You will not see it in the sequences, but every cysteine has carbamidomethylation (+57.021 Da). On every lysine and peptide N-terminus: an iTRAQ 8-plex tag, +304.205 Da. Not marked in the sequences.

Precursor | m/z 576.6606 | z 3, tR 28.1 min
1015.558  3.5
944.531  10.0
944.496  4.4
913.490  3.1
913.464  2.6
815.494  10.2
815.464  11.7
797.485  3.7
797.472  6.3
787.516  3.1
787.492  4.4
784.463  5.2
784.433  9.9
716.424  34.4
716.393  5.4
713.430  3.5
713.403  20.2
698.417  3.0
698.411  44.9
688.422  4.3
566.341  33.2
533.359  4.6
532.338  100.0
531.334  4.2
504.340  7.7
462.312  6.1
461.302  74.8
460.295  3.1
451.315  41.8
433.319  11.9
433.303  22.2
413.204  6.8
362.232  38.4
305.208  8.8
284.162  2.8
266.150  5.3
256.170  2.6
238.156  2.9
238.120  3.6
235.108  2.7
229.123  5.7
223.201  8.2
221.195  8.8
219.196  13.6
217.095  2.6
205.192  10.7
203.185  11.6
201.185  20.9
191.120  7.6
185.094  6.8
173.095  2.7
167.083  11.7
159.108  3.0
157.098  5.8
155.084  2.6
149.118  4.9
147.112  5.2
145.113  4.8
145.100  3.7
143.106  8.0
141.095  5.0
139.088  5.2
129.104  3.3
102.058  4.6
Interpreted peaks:
  451.32 y1
  566.34 y2
  713.40 y3
  784.46 y4
  913.49 y5
  362.23 b1
  461.30 b2
  532.34 b3
  716.42 b5
  815.49 b6
  944.53 b7
  1015.56 b8
  698.41 b5-H2O
  797.49 b6-H2O
  433.30 a2
  504.34 a3
  688.42 a5
  787.49 a6
  413.20 int PSVE
Sequence: GVAPSVEAFDK
Confidence: 0.99
Also possible: n/a
Modifications: only the fixed ones; Molecular formula: C64[13C]14H126N18[15N]2O23; Calculated mass: 1726.9715 Da; Error: -6.7 ppm; Bond coverage: 9 of 10; Protein's organism: Felis catus; Residues the ladder does not order: P4-S5

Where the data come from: Organism of origin: Felis catus. The sample: time: 7 days post-infection. Digestion: trypsin. For these measurements the instrument was TripleTOF 5600.